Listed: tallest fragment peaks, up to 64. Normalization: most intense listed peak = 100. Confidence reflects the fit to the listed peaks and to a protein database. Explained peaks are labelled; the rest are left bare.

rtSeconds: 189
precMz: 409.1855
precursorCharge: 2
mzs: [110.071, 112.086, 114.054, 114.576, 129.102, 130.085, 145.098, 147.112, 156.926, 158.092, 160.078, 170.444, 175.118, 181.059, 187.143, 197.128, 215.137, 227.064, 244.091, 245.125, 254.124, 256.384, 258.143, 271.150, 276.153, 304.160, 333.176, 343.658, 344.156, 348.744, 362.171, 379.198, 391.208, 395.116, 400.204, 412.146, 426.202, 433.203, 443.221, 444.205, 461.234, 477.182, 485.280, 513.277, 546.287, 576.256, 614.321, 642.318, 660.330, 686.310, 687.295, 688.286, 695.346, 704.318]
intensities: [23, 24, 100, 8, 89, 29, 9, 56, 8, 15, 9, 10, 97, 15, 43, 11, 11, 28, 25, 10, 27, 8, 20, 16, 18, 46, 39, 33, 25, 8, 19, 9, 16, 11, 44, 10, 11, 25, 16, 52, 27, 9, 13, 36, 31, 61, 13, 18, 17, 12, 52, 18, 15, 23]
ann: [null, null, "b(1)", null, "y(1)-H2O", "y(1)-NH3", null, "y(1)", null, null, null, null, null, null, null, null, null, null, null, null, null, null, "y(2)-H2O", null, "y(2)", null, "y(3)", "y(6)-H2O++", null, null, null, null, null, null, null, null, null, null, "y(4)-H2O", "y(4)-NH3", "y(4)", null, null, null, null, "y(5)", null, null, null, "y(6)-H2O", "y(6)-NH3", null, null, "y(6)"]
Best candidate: [+42.0106]-AQDQGEK (99%)
PTMs: acetylation on the N-terminus
Calculated mass: 816.3614 Da
Cleavages seen: 6 of 6
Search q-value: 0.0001
Source protein: Large ribosomal subunit protein uL5 (RPL11, P62913)
Residues: 2-8
Neutral mass: 816.356 Da

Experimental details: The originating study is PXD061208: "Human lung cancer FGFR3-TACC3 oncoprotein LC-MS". The sample was obtained from Homo sapiens. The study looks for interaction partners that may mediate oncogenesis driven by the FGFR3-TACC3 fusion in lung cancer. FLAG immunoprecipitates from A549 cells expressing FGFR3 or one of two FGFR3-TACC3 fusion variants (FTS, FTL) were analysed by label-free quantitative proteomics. Recorded for this sample: strain: A549; material: cell lysate immunoprecipitate; extract: anti-FLAG immunoprecipitation. Proteolysis: trypsin. MS instrument: Orbitrap Exploris 480 | fragmentation: HCD.